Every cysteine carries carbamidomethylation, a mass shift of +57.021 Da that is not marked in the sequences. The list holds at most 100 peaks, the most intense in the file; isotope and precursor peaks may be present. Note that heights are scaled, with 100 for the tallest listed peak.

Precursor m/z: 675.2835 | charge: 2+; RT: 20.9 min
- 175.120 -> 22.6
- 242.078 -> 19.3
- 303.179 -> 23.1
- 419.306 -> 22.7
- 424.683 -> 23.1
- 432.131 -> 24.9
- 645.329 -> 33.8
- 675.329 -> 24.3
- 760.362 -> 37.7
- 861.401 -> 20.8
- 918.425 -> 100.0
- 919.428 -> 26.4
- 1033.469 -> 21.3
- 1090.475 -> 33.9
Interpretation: GSDGDGTDNEVQR
Estimated probability: 99%
Runners-up: none found
Formula: C50H80N18O26
Monoisotopic mass: 1348.5491 Da
Error: +2.5 ppm
Matched intensity: 84%
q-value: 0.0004
Protein match: 26S proteasome regulatory subunit 7 (BV898_09291, A0A1W0WN21)
Protein's organism: Hypsibius exemplaris
Stretches of unproven order: G1-D3, N9-V11
Assigned peaks: y1 175.120 | y2 303.179 | y5 645.329 | y6 760.362 | y7 861.401 | y8 918.425 | y9 1033.469 | y10 1090.475 | b5 432.131 | b3-H2O 242.078 | y8 M+1 919.428

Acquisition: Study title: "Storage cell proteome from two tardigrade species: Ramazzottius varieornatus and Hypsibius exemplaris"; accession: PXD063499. The study covers Ramazzottius varieornatus and Hypsibius exemplaris. Experimental condition: material: storage cells; treatment: starved 48 h. The protein sample was treated with trypsin for digestion. Fragment spectra were generated by HCD and measured on Orbitrap Exploris 480.